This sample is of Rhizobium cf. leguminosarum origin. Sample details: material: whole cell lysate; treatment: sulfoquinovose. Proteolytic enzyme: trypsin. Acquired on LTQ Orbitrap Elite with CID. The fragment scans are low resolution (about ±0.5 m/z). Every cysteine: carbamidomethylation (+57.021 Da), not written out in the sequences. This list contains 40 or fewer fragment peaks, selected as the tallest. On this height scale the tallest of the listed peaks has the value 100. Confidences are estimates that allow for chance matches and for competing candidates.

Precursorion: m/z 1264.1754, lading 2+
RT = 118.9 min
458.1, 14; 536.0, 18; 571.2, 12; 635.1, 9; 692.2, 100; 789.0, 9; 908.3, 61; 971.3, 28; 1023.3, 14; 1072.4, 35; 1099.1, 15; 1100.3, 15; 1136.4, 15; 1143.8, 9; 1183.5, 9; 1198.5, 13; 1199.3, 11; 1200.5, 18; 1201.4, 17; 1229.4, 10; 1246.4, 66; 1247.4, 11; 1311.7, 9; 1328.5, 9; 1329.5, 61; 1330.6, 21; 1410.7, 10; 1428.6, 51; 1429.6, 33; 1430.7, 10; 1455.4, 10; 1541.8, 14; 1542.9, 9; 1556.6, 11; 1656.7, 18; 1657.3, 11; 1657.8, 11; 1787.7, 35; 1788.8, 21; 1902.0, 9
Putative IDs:
1. LQAEGQIMDIVEQTGTELIVLAR [0.99]
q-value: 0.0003
Peak assignments:
458.1 y(4)
571.2 y(5) +I
971.3 y(9)
1072.4 y(10) +T
1200.5 y(11) +Q
1329.5 y(12) +E
1428.6 y(13) +V
1541.8 y(14) +I
1656.7 y(15) +D
1787.7 y(16) +M
1455.4 b(13)
1556.6 b(14) +T
1183.5 y(11)-17
1410.7 y(13)-18
1099.1 y(20)-18^2 or b(10)
1198.5 b(11) or y(22)-18^2
1201.4 y(11)+i
1330.6 y(12)+i
1429.6 y(13)+i
1542.9 y(14)+i
1788.8 y(16)+i